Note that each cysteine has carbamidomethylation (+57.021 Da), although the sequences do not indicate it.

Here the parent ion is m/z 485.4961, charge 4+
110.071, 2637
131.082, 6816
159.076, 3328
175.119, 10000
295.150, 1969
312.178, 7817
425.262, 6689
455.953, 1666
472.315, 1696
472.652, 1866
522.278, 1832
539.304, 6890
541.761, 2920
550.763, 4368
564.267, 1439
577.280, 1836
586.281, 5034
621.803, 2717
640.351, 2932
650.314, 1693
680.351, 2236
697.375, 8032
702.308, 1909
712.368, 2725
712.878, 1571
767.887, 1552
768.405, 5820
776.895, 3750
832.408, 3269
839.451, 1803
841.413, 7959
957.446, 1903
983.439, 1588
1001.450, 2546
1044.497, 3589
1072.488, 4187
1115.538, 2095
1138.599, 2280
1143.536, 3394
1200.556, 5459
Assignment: [Dimethyl]-ASAEEERPTTAAGTNLHR
Conf.: probable, 90%
Chemical formula: C79H131N27O30 | Mass error: -0.1 ppm | Intensity explained: 76% | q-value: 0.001 | Protein's organism: Mus musculus | Stretches of unproven order: A1-A3, E6-R7, P8-T10
Annotated peaks: 175.119 y1; 697.375 y6; 841.413 y15(2+); 312.178 y2; 539.304 y4; 131.082 internal-SA-28; 425.262 y3; 768.405 y7; 586.281 b11(2+); 550.763 b10(2+); 776.895 y14(2+); 159.076 internal-SA; 832.408 y15-18(2+); 640.351 y5; 541.761 b10-18(2+); 712.368 y13(2+); 621.803 b12(2+); 110.071 immonium H; 1138.599 y11; 680.351 y6-17; 295.150 y2-17; 577.280 b11-18(2+); 522.278 y4-17; 839.451 y8; 650.314 b13(2+); 767.887 y14-18(2+)

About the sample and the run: Source species: Mus musculus. Recorded for this sample: strain: C57BL/6; material: primary cortical neurons (embryonic, 7 days in vitro); medium: neurobasal medium with B27; extract: N-terminal peptide enrichment (TAILS); fraction: fraction 2. Proteins were digested with trypsin. Instrument: LTQ Orbitrap, HCD.